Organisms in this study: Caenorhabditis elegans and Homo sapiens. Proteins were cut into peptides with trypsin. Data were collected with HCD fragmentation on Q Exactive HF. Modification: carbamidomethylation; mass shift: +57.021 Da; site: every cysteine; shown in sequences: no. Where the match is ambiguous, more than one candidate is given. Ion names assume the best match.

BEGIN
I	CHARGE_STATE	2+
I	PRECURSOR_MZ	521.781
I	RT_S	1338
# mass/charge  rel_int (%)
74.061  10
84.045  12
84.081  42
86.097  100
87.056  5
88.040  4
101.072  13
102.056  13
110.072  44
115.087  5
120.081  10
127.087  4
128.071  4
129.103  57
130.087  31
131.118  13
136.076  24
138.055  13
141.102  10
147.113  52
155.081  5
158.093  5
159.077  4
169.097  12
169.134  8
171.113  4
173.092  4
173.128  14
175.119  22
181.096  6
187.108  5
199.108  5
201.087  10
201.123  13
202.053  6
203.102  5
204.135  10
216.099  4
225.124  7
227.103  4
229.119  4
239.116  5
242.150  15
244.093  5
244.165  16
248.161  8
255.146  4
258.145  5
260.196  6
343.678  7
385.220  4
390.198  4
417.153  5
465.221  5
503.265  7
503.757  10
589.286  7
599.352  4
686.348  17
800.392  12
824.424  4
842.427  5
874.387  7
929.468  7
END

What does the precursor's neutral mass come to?
From (m/z − 1.00728) × 2 we get 1041.547 Da.

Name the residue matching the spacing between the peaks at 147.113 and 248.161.
The gap amounts to 101.048; the matching residue is threonine (T) at residue mass 101.048.

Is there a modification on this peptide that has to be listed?
No, none.

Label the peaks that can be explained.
{"147.113": "y1 +K", "248.161": "y2 +T", "385.220": "y3 +H", "599.352": "y5 +LT", "929.468": "y8 +SDQ", "201.123": "b2 +LS", "129.103": "y1-H2O", "130.087": "y1-NH3", "824.424": "y7-H2O", "173.128": "a2", "74.061": "imm T", "84.045": "imm Q-NH3", "84.081": "imm K-NH3", "86.097": "imm L/I", "88.040": "imm D", "101.072": "imm Q", "110.072": "imm H"}

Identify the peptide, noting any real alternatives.
LSDQLTHTK
Assignment confidence: confident

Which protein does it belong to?
TPR_MLP1_2 domain-containing protein (npp-21, Q5WRT9, Caenorhabditis elegans), residues 802 to 810.

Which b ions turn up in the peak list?
b2.